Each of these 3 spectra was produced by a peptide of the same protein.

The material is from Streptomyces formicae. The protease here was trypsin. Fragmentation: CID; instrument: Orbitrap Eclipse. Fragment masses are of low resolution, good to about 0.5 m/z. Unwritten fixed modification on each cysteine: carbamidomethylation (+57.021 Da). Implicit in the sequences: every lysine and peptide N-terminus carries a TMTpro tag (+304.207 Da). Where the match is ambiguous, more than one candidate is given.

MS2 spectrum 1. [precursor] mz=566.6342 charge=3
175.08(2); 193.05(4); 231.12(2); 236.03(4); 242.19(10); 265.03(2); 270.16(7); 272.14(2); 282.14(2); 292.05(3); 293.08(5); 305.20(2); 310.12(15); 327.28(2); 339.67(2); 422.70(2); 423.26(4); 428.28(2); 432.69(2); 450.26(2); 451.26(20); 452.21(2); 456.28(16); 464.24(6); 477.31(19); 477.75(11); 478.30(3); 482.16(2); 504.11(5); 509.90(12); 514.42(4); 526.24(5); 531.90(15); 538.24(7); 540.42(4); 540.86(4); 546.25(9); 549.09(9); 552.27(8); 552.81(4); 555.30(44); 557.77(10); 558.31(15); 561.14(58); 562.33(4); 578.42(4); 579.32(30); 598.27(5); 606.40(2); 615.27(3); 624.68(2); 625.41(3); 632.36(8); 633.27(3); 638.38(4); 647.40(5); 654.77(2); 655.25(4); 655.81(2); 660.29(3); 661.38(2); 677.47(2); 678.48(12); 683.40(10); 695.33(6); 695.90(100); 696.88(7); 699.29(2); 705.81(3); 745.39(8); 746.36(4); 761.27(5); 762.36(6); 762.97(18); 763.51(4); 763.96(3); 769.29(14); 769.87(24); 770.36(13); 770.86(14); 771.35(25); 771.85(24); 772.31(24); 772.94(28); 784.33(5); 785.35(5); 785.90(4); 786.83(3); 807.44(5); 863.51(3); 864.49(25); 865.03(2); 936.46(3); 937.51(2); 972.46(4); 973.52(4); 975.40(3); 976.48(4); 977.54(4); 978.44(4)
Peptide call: RESFEIQNTNR
Posterior probability: 0.99
Ions assigned: 504.11 [y4] | 632.36 [y5] | 745.39 [y6] | 677.47 [b3] | 477.31 [b5(2+)] | 633.27 [y5+i] | 746.36 [y6+i]

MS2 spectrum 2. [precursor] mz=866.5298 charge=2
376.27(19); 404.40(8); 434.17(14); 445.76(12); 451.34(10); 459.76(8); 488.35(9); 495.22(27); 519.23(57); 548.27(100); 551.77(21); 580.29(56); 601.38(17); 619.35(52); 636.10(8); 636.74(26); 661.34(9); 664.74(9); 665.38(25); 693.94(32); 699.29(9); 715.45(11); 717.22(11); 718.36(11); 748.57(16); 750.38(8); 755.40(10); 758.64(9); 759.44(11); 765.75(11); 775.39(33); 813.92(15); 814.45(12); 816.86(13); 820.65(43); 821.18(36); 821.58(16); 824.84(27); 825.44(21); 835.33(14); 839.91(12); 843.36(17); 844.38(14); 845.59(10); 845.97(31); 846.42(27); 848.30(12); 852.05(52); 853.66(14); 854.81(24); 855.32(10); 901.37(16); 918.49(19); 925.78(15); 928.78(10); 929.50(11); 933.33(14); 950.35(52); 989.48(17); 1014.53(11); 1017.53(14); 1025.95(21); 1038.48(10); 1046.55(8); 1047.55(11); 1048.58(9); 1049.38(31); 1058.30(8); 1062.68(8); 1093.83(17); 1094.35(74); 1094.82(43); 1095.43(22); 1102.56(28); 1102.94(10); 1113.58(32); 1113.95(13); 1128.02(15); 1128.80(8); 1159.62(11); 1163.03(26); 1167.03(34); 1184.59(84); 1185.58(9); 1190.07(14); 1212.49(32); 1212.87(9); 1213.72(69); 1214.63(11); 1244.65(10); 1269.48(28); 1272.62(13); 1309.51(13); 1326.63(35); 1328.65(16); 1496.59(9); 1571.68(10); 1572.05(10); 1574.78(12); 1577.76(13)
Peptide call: VDPVGELVAPK
Posterior probability: 0.99
Ions assigned: 451.34 [y1] | 548.27 [y2] | 619.35 [y3] | 1017.53 [y7] | 1213.72 [y9] | 1328.65 [y10] | 404.40 [b1] | 519.23 [b2] | 715.45 [b4] | 901.37 [b6] | 1014.53 [b7] | 1113.58 [b8] | 1184.59 [b9] | 601.38 [y3-18] | 814.45 [y5-17] | 376.27 [a1] | 1185.58 [b9+i] | 1214.63 [y9+i]

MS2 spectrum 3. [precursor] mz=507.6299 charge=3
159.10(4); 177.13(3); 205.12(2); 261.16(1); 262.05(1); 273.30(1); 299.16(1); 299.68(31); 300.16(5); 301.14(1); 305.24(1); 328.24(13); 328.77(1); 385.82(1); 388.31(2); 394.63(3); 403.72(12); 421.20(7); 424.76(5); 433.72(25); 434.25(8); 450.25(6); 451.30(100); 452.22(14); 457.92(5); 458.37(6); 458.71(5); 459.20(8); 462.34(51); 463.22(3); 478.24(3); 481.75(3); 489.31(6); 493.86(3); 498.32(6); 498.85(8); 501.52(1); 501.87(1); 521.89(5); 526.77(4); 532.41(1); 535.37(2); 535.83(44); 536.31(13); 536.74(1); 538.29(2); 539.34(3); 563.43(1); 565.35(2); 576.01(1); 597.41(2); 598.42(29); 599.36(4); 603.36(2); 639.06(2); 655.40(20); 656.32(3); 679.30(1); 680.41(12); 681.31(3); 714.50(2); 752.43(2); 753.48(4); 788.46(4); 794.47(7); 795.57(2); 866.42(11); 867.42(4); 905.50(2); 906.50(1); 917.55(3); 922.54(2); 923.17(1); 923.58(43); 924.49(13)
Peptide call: LFDWGFK
Posterior probability: 0.99
Ions assigned: 451.30 [y1] | 598.42 [y2] | 299.68 [y2(2+)] | 655.40 [y3] | 328.24 [y3(2+)] | 421.20 [y4(2+)] | 680.41 [b3] | 866.42 [b4] | 433.72 [b4(2+)] | 923.58 [b5] | 462.34 [b5(2+)] | 535.83 [b6(2+)] | 424.76 [b4-18(2+)] | 905.50 [b5-18] | 526.77 [b6-18(2+)] | 159.10 [immonium W] | 452.22 [y1+i] | 599.36 [y2+i] | 656.32 [y3+i] | 681.31 [b3+i] | 867.42 [b4+i] | 906.50 [b5-18+i] | 924.49 [b5+i]

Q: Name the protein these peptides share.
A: D-alanyl-D-alanine carboxypeptidase (KY5_4949c, A0A291QEN1).

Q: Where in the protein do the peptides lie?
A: RESFEIQNTNR (237-247), LFDWGFK (309-315), VDPVGELVAPK (320-330).

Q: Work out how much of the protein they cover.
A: Sequence coverage: 29/402 residues, 7%.